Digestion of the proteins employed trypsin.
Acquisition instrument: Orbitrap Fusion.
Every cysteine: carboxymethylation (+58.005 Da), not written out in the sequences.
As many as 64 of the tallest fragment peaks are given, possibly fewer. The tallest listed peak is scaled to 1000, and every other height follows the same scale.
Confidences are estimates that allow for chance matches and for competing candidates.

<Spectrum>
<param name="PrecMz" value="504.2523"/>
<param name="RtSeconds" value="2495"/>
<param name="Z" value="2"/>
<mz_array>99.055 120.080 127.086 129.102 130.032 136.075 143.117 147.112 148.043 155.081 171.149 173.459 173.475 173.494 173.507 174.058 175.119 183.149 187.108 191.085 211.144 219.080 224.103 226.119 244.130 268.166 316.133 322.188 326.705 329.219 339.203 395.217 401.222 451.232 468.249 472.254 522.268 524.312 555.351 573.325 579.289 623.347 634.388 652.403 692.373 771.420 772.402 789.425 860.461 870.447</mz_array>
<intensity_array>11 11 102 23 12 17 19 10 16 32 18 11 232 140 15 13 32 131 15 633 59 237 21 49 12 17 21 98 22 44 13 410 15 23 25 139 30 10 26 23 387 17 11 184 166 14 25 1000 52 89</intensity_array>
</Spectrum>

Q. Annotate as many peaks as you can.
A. 175.119: y1 +R | 322.188: y2 +F | 451.232: y3 +E | 522.268: y4 +A | 579.289: y5 +G | 692.373: y6 +L | 789.425: y7 +P | 395.217: y7++ | 860.461: y8 +A | 219.080: b2 +M(+15.99)A | 316.133: b3 +P | 771.420: y7-H2O | 772.402: y7-NH3 | 155.081: b2-CH4SO | 191.085: a2 | 472.254: precursor-CH4SO++ | 183.149: int. PL-CO | 211.144: int. PL | 268.166: int. PLG | 339.203: int. APLG | 468.249: int. PLGAE | 120.080: Imm-F

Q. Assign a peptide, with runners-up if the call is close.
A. M(+15.99)APLGAEFR
Certainty: 99%

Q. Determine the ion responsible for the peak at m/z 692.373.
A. m/z 692.373 is assigned as y6, that is, the last 6 residues (LGAEFR), charge 1+.

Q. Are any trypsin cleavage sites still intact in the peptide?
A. None present.

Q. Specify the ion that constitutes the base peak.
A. The ion y7 accounts for m/z 789.425: the last 7 residues (PLGAEFR), charge 1+.

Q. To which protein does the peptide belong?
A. Apolipoprotein A-I (APOA1, P18648), residues 142 to 150; the same sequence is also encoded elsewhere (other genes: 4).